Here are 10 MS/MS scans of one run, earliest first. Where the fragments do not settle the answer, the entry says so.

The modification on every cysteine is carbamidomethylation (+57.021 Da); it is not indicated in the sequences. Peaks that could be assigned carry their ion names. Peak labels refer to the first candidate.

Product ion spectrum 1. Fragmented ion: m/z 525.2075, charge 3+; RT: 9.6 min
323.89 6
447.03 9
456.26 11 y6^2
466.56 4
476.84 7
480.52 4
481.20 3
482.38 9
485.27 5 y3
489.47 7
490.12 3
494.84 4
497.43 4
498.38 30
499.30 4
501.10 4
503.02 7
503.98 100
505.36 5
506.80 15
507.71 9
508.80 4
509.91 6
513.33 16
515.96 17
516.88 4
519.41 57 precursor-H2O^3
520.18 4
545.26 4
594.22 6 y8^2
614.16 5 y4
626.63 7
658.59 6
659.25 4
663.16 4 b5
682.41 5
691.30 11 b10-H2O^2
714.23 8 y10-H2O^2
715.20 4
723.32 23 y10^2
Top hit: KEEM[+15.9949]ECHEYM[+15.9949]R
Match probability: 99%
Modified residues: oxidation on M4 and oxidation on M10
Calculated mass: 1572.6007 Da
Matched intensity: 29%
Bond coverage: 5 of 10

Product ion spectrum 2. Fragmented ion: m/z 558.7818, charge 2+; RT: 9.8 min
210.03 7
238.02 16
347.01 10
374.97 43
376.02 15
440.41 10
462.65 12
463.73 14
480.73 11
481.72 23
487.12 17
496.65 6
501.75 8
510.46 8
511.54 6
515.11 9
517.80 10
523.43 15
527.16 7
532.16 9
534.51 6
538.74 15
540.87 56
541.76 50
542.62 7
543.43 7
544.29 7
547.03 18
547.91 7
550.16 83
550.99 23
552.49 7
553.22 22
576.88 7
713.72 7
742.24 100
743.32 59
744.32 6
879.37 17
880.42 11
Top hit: unidentified

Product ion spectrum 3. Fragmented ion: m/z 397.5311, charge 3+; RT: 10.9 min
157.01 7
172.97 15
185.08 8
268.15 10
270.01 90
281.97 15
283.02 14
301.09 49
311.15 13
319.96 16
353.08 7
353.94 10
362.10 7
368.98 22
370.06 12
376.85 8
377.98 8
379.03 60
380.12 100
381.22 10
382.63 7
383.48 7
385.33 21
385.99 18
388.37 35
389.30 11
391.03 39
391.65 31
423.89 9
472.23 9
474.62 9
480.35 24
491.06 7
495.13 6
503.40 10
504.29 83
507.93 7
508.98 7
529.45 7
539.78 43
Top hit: unidentified

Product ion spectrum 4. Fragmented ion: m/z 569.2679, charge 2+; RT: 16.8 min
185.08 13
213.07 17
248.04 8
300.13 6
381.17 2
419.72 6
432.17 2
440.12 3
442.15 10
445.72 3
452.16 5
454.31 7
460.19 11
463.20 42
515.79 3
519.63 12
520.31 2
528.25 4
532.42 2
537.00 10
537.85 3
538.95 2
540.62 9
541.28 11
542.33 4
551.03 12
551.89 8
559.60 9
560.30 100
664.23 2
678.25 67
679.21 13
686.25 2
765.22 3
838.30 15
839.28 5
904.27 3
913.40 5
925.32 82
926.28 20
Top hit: no confident match

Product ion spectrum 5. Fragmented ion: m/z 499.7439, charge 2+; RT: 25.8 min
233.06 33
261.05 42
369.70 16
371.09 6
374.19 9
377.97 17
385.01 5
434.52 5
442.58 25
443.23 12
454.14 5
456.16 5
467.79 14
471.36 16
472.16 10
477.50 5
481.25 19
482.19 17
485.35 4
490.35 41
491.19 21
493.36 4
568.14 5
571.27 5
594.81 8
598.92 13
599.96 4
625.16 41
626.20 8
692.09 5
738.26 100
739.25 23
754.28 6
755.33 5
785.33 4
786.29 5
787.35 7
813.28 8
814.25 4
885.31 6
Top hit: unknown

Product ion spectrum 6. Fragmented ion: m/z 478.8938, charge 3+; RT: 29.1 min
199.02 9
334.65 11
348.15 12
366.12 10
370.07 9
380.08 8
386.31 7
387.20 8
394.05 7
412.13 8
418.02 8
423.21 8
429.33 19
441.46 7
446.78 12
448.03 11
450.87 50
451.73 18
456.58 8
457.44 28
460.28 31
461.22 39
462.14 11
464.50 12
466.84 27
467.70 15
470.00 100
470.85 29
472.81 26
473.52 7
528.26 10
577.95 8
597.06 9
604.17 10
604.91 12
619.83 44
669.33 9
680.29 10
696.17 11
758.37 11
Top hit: not identified

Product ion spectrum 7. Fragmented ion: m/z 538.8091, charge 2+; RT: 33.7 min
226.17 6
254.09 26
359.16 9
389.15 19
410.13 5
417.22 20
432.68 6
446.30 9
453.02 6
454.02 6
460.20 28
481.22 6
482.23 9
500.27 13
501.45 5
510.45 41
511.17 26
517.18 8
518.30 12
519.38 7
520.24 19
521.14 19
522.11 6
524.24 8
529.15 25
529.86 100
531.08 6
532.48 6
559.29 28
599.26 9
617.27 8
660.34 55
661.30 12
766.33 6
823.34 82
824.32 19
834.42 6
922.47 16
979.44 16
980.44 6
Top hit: not identified

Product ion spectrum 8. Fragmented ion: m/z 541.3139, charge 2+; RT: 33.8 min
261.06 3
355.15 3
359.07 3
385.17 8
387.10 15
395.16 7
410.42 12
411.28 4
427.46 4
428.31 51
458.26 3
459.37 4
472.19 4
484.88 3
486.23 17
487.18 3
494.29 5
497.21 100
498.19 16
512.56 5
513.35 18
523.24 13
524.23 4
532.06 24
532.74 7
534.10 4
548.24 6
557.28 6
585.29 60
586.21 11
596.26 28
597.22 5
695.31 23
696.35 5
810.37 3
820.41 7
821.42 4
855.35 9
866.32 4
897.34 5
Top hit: none found

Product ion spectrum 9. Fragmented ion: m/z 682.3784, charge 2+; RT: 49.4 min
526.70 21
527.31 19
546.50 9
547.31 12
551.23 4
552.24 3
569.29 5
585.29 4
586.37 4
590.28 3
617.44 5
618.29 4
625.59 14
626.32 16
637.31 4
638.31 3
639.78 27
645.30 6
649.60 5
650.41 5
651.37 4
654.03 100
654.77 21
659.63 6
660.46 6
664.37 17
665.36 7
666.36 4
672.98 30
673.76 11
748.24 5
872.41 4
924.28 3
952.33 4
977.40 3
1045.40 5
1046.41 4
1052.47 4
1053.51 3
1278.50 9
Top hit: unassigned

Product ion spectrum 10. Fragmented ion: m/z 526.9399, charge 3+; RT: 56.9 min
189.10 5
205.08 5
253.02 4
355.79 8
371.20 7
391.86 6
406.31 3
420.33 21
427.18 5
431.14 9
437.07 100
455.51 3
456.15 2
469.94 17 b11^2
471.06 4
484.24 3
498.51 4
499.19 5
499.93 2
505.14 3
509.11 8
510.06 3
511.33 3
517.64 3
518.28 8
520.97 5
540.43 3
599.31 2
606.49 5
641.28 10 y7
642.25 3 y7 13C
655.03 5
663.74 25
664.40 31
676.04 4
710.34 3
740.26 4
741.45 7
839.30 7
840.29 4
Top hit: TPAPGGTMPGAALAGPGR
Match probability: 45%

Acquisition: Conditions of this sample: run type: standard; material: synthetic tryptic peptide pool. Spectra were acquired by CID fragmentation; the instrument was Orbitrap Fusion ETD. Expect fragment mass errors of up to 0.5 m/z. Sample: chemically synthesised peptides.